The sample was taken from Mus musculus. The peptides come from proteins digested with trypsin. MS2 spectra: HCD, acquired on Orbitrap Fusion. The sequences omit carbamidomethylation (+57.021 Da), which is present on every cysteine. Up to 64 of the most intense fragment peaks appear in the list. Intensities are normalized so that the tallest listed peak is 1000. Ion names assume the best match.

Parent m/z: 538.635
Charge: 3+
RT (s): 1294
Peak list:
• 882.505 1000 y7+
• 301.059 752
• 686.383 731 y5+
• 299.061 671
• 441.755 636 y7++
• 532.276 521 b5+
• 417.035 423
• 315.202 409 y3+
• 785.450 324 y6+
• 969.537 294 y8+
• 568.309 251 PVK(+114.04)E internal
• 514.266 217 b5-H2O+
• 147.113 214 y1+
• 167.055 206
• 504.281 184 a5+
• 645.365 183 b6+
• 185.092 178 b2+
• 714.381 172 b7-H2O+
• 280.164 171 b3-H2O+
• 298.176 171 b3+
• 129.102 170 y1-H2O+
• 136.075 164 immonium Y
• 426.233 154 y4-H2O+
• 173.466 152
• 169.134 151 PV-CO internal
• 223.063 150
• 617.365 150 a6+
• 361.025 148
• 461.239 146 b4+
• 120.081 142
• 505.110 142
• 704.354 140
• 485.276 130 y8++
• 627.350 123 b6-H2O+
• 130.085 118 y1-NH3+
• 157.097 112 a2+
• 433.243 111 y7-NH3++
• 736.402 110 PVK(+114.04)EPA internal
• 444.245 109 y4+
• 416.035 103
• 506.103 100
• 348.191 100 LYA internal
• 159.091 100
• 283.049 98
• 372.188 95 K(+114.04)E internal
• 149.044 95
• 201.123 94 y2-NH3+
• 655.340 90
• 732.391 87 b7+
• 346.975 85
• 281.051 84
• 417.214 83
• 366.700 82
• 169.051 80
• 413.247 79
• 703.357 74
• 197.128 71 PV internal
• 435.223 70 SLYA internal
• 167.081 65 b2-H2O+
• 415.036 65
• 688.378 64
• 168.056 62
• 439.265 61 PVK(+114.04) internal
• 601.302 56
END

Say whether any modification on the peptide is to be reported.
Yes, as follows: a diglycine remnant of ubiquitin on K10.

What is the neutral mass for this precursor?
(m/z − 1.00728) × 3 = 1612.883 Da.

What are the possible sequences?
PSLYALSPVK(+114.04)EPAK [almost certain, 99%]